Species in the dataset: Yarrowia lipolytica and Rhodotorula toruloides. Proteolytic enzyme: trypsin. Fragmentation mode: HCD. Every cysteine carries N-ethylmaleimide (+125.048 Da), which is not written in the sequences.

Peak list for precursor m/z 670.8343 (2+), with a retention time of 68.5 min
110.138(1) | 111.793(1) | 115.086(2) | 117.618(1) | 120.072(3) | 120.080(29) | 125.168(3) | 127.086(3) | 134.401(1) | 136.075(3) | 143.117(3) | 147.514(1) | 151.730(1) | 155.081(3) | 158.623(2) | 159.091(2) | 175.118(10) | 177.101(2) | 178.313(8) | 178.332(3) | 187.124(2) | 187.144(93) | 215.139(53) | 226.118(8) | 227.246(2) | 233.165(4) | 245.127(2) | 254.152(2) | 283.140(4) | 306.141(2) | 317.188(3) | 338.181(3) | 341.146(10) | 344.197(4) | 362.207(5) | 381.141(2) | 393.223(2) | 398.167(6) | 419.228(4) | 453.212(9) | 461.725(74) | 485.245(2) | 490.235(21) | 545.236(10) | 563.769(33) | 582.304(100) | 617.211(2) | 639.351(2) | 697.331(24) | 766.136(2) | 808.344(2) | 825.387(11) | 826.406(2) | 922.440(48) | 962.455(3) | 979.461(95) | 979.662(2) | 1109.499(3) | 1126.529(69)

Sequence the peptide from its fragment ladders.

The neutral mass is 1339.654 Da for the 2+ precursor at m/z 670.8343.

Starting from water plus a proton (19.018), the y series reads from the C-terminus:
y1 175.118: +156.100 = R
y2 338.181: +163.063 = Y
y3 485.245: +147.064 = F
y4 582.304: +97.059 = P
y5 697.331: +115.027 = D
y6 825.387: +128.056 = Q
y7 922.440: +97.053 = P
y8 979.461: +57.021 = G
y9 1126.529: +147.068 = F
Going from the last y ion to the whole peptide (MH+): 214.13 = perhaps L/I + T (order unknown)

Take a proton (1.007) as the start and read the b series from the N-terminus:
b2 215.139: +214.132 = perhaps L/I + T (order unknown)
b3 362.207: +147.068 = F
b4 419.228: +57.021 = G

Partial sequence: [gap 214.132]FGPQDPFYR.

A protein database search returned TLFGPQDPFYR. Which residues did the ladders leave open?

214.132 = TL (calculated 214.132)
Peptide mass: 1339.656 Da (calculated).

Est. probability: 99%
Annotation: 175.118 [y1]; 338.181 [y2]; 485.245 [y3]; 582.304 [y4]; 697.331 [y5]; 825.387 [y6]; 922.440 [y7]; 461.725 [y7++]; 979.461 [y8]; 490.235 [y8++]; 1126.529 [y9]; 563.769 [y9++]; 215.139 [b2]; 362.207 [b3]; 419.228 [b4]; 453.212 [y7-NH3++]; 1109.499 [y9-NH3]; 344.197 [b3-H2O]; 187.144 [a2]; 127.086 [int(GP-CO)]; 155.081 [int(GP)]; 226.118 [int(PQ)]; 245.127 [int(PF)]; 283.140 [int(GPQ)]; 341.146 [int(PQD)]; 398.167 [int(GPQD)]; 120.080 [imm F]; 136.075 [imm Y]